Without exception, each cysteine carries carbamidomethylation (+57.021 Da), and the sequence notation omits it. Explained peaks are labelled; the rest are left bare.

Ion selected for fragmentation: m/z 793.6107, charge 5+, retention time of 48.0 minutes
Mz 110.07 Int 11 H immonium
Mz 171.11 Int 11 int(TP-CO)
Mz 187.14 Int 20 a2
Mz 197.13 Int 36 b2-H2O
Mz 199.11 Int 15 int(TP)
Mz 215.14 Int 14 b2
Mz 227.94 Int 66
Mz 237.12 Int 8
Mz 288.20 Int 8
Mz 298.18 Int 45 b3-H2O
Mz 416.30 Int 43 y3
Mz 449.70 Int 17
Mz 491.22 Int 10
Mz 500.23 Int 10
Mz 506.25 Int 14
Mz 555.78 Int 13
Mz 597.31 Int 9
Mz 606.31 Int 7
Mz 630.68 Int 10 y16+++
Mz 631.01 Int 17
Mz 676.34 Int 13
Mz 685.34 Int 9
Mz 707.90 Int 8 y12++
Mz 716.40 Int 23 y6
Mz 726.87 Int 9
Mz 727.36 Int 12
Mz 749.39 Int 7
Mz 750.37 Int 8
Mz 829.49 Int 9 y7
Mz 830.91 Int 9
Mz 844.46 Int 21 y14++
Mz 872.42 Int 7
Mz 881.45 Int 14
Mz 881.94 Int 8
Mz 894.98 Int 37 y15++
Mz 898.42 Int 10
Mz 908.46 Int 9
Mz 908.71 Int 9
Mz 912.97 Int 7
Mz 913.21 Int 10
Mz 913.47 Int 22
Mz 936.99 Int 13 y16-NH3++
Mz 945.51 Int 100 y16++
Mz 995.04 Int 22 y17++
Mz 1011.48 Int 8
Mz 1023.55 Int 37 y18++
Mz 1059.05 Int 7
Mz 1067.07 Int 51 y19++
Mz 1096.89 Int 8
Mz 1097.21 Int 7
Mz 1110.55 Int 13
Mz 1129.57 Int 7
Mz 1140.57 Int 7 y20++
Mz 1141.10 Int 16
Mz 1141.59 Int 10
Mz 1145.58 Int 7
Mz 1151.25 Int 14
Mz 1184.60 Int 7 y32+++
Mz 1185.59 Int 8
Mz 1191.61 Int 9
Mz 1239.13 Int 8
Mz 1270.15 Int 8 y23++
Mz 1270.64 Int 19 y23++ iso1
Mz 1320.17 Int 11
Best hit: LTTPTYGDLNHLVSATM(ox)SGVTTCLRFPGQLNADLRK
Assignment confidence: 0.90
Close rivals: nothing close
Modified residues: oxidation on M17 | Elemental formula: C171H279N49O55S2 | Monoisotopic mass: 3962.9983 Da | Matched intensity: 54% | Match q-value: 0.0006 | Order not shown by the fragments: L1-T2, T3-P4, T5-V13, S14-T16, C23-L24, R25-Q29, N31-D33, L34-K36

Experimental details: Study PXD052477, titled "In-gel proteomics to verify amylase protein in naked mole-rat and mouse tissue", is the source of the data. The study's record names Mus musculus and Heterocephalus glaber. Tissue homogenized in RIPA, SDS-PAGE, gel bands (22-65 kDa) excised, reduced, alkylated, trypsin digested, StageTip cleanup; nanoLC C18 on Orbitrap Exploris 480 with FAIMS (-40/-60 V), DDA top 12. Experimental condition: extract: in-gel tryptic digest. The digest was prepared with trypsin. For these measurements the instrument was Orbitrap Exploris 480 and fragmentation was done by HCD.